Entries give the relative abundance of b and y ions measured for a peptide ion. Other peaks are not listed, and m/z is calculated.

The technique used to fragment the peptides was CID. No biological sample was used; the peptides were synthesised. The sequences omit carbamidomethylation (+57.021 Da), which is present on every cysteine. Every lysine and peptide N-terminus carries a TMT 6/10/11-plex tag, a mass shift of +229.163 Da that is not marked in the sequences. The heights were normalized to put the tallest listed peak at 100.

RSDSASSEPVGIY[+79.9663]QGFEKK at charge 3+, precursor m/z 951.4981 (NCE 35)
```
367.27 8% <y2^2>
376.28 11% <y1>
386.27 3% <b1>
431.79 3% <y3^2>
460.74 2% <b7^2>
473.30 3% <b2>
505.33 4% <y4^2>
525.26 6% <b8^2>
533.84 8% <y5^2>
573.78 3% <b9^2>
588.33 26% <b3>
597.87 3% <y6^2>
623.32 2% <b10^2>
651.83 10% <b11^2>
675.36 2% <b4>
708.37 4% <b12^2>
719.38 7% <y7^2>
733.53 9% <y2>
746.40 5% <b5>
775.92 3% <y8^2>
804.43 32% <y9^2>
829.88 5% <b13^2>
833.43 5% <b6>
853.97 19% <y10^2>
862.58 35% <y3>
893.91 19% <b14^2>
902.49 65% <y11^2>
920.46 100% <b7>
922.42 6% <b15^2>
995.96 6% <b16^2>
1009.64 5% <y4>
1010.53 5% <y13^2>
1049.51 34% <b8>
1054.05 7% <y14^2>
1060.48 1% <b17^2>
1066.67 13% <y5>
1089.57 4% <y15^2>
1133.08 41% <y16^2>
1146.56 2% <b9>
1190.60 2% <y17^2>
1194.72 5% <y6>
1234.11 4% <y18^2>
1239.11 7% <b18^2>
1245.63 10% <b10>
1302.65 3% <b11>
1415.73 3% <b12>
1437.75 6% <y7>
1607.86 3% <y9>
1706.93 1% <y10>
1786.82 1% <b14>
1803.98 1% <y11>
```

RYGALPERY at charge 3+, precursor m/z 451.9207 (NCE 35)
```
182.08 6% <y1>
193.64 8% <b1^2>
275.17 2% <b2^2>
282.64 15% <y4^2>
303.68 6% <b3^2>
338.18 27% <y2>
339.20 14% <b4^2>
374.70 1% <y6^2>
386.27 4% <b1>
395.74 36% <b5^2>
403.21 2% <y7^2>
444.27 10% <b6^2>
467.22 4% <y3>
508.79 100% <b7^2>
549.33 27% <b2>
564.28 60% <y4>
586.84 8% <b8^2>
606.36 2% <b3>
677.39 9% <b4>
748.40 2% <y6>
790.48 2% <b5>
805.42 2% <y7>
968.48 2% <y8>
```

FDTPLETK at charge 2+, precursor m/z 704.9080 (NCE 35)
```
376.28 9% <y1>
377.24 13% <b1>
477.32 23% <y2>
492.27 100% <b2>
516.79 8% <y7^2>
593.31 32% <b3>
606.37 6% <y3>
690.37 2% <b4>
719.45 3% <y4>
803.45 6% <b5>
816.50 56% <y5>
917.55 78% <y6>
932.49 20% <b6>
1032.58 18% <y7>
1033.54 9% <b7>
```

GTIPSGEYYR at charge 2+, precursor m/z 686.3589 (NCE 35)
```
287.19 3% <b1>
344.16 4% <y5^2>
387.67 2% <y6^2>
388.24 20% <b2>
501.25 55% <y3>
742.43 4% <b6>
774.34 3% <y6>
871.47 100% <b7>
984.48 9% <y8>
1034.54 19% <b8>
1085.53 6% <y9>
1197.60 10% <b9>
```

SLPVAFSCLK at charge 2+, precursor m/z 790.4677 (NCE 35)
```
317.20 34% <b1>
376.28 16% <y1>
430.29 52% <b2>
489.36 9% <y2>
527.34 4% <b3>
575.83 4% <y8^2>
626.41 23% <b4>
632.37 4% <y9^2>
649.39 13% <y3>
697.44 22% <b5>
736.42 32% <y4>
844.51 15% <b6>
883.49 32% <y5>
931.55 6% <b7>
954.53 37% <y6>
1053.60 8% <y7>
1091.58 6% <b8>
1150.65 100% <y8>
1204.66 7% <b9>
1263.73 12% <y9>
```